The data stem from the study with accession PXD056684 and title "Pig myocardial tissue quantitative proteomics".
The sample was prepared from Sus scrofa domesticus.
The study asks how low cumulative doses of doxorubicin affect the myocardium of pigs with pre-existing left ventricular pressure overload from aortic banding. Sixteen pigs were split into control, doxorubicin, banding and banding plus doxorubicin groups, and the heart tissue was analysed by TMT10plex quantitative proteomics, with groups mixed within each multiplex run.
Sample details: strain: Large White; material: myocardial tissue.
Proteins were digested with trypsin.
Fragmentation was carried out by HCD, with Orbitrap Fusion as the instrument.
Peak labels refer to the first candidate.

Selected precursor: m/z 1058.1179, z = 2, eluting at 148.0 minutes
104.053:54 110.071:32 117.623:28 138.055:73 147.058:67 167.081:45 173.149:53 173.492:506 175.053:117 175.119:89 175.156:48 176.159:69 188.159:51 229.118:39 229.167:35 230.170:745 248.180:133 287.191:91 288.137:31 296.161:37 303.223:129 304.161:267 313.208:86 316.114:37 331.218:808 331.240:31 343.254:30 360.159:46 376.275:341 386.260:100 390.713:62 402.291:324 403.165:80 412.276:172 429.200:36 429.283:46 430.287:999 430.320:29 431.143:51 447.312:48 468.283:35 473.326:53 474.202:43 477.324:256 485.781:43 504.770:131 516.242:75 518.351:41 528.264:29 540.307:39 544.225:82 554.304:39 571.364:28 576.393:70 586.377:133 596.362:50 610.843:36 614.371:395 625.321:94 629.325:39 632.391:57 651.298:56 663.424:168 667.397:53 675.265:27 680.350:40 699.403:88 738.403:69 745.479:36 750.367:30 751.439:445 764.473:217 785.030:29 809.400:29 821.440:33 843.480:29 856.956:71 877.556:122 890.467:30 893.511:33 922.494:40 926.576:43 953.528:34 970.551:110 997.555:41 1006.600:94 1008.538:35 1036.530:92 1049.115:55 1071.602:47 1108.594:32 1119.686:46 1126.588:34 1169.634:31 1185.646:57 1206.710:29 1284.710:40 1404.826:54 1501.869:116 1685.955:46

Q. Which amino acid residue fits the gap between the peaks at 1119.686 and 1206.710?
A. The distance between the peaks is 87.024, which fits the residue mass of serine (S), 87.032.

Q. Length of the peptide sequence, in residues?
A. 16 residues in total.

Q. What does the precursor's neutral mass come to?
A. 2114.221 Da, where the mass equals 2 times (m/z − 1.00728).

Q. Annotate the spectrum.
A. {"cleaved tag": 230.170, "internal PPT": 296.161, "a1": 303.223, "b1": 331.218, "y1": 376.275, "a2": 402.291, "b2-H2O": 412.276, "b2": 430.287, "y2": 477.324, "internal PTSLE": 528.264, "y3": 576.393, "a4": 586.377, "b4-H2O": 596.362, "b4": 614.371, "internal PPTSLE": 625.321, "y4": 663.424, "y12²⁺": 751.439, "y5": 764.473, "y14²⁺": 843.480, "y6": 877.556, "y7": 1006.600, "prec-H2O²⁺": 1049.115, "y8": 1119.686, "y9": 1206.710, "y11": 1404.826, "y12": 1501.869, "y14": 1685.955}

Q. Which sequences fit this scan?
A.
1. (tmt)-TVPSPPTSLEITSVTK(tmt) | high, 99%